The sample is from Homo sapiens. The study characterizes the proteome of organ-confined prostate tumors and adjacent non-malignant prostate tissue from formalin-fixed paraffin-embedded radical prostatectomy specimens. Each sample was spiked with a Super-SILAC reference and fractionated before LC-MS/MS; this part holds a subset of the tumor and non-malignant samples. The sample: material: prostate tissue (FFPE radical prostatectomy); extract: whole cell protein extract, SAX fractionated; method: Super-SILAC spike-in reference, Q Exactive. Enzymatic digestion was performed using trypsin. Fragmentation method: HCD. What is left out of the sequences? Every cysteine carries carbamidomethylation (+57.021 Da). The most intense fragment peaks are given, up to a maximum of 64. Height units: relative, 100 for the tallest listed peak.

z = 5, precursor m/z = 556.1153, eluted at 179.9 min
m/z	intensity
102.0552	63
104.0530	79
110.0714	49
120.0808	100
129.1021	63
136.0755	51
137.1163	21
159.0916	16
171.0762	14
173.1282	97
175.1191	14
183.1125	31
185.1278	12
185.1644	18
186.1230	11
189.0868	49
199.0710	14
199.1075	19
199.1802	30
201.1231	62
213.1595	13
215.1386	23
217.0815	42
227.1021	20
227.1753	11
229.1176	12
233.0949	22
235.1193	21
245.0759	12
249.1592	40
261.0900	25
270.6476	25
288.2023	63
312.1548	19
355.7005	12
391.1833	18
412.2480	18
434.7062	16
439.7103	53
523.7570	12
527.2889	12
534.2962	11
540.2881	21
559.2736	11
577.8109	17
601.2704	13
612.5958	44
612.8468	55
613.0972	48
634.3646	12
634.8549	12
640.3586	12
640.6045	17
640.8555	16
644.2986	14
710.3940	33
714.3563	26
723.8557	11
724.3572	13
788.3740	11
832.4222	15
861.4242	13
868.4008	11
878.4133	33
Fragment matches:
| m/z | ion |
|---|---|
| 102.0552 | immonium E |
| 110.0714 | immonium H |
| 159.0916 | immonium W |
| 173.1282 | a2 |
| 175.1191 | y1 |
| 183.1125 | b2-H2O |
| 201.1231 | b2 |
| 270.6476 | y4++ |
| 288.2023 | y2 |
| 312.1548 | b3-H2O |
| 355.7005 | y6++ |
| 527.2889 | y9++ |
| 540.2881 | y4 |
| 577.8109 | y10++ |
| 710.3940 | y6 |
| 724.3572 | b7-NH3 |
Hits:
* LSEPEGKIWIDKILTTEIGLHDLR (confidence 0.90)
Monoisotopic mass: 2775.5171 Da | From protein: ATP-binding cassette sub-family C member 4 (ABCC4, O15439) | Location: 1091-1114 | Species: Homo sapiens | Measured neutral mass: 2775.540 Da | Order not fixed by the main ion series: L1-S2, E3-L14, T16-I18, G19-L20, H21-D22